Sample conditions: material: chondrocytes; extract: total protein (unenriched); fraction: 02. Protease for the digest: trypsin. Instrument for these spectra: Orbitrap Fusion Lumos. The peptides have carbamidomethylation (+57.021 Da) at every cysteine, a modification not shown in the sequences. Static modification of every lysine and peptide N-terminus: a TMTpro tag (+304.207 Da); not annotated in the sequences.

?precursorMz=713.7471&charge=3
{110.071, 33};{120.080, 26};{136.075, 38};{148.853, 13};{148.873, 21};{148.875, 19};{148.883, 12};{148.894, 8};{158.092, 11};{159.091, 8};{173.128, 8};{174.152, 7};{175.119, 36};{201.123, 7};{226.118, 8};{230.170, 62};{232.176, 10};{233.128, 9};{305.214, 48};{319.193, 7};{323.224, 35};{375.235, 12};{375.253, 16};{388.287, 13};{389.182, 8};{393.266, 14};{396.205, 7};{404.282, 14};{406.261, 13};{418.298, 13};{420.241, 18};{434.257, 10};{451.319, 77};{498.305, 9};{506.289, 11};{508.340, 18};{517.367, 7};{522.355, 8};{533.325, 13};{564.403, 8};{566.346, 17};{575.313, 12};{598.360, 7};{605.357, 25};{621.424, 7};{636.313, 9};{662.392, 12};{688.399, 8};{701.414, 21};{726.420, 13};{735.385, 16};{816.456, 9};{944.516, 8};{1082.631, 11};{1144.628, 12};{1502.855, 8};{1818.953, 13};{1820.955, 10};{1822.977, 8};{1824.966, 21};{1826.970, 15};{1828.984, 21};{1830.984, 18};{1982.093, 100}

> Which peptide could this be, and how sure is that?
EKESLQQLAEVTR (confidence 0.99)

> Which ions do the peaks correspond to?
[(158.092, "y1-17"), (175.119, "y1"), (305.214, "whole tag"), (375.235, "y3"), (406.261, "a1"), (434.257, "b1"), (498.305, "b3^2"), (575.313, "y5"), (598.360, "b5^2"), (662.392, "b6^2"), (688.399, "y6"), (726.420, "b7^2"), (816.456, "y7"), (944.516, "y8"), (1082.631, "b4"), (1144.628, "y10")]

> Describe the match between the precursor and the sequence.
Theoretical m/z = 713.7470, thus error = +0.1 ppm.